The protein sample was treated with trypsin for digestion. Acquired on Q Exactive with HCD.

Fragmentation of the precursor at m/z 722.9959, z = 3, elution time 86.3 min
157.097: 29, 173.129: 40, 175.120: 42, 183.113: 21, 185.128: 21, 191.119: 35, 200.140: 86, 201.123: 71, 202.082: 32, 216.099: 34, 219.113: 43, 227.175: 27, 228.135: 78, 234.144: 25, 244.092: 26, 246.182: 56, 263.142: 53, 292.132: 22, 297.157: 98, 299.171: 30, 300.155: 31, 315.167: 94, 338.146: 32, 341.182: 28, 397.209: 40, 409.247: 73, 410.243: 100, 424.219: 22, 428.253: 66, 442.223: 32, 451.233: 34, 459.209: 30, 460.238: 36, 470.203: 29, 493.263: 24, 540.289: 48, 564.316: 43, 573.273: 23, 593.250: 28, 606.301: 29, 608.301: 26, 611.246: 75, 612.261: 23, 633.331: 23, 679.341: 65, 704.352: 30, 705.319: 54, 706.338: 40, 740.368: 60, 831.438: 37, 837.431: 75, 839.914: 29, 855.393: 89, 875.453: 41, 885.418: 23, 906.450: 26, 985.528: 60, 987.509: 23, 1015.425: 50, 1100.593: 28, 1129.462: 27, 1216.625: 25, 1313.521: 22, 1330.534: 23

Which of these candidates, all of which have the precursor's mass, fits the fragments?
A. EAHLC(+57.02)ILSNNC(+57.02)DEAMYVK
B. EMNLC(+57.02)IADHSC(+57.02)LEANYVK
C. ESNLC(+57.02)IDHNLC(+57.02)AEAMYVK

Option A.

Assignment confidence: near certain, 99%
Fragment assignments: 246.182 (y2), 409.247 (y3), 540.289 (y4), 740.368 (y6), 855.393 (y7), 1015.425 (y8), 1129.462 (y9), 1330.534 (y11), 338.146 (b3), 451.233 (b4), 837.431 (b7), 1313.521 (y11-17), 593.250 (b5-18), 706.338 (b6-18), 906.450 (b8-18), 297.157 (internal-LSN-18), 315.167 (internal-LSN), 428.253 (internal-ILSN)